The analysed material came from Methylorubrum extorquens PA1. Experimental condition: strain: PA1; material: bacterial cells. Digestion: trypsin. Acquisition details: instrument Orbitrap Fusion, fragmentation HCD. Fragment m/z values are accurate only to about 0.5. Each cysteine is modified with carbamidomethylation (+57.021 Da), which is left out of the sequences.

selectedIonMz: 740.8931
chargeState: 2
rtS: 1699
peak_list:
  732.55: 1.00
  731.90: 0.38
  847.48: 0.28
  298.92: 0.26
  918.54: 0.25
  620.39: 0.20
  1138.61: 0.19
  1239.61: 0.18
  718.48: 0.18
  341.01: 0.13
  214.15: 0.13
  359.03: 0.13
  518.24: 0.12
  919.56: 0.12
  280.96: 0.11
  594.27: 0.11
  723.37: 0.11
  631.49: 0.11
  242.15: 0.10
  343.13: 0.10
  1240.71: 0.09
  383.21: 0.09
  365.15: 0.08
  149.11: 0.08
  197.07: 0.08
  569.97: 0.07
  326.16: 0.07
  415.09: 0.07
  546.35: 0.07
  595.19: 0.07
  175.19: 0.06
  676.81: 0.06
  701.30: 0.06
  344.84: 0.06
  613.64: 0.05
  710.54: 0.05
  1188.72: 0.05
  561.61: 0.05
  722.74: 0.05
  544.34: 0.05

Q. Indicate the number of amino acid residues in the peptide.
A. Residue count: 14.

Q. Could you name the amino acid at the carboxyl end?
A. Arginine, i.e. R.

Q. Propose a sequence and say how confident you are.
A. {"QLTGYAESSGIAKR": "99%"}

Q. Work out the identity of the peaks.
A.
mz,ion
175.19,y1
544.34,y5
631.49,y6
718.48,y7
847.48,y8
918.54,y9
1138.61,y11
569.97,y11++
1239.61,y12
620.39,y12++
676.81,y13++
242.15,b2
343.13,b3
701.30,y7-NH3
326.16,b3-NH3
383.21,b4-NH3
546.35,b5-NH3
214.15,a2
731.90,precursor-H2O++
919.56,y9 isotope
1240.71,y12 isotope

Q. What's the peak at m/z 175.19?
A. At m/z 175.19: y1, corresponding to the last residue (R), charge 1+.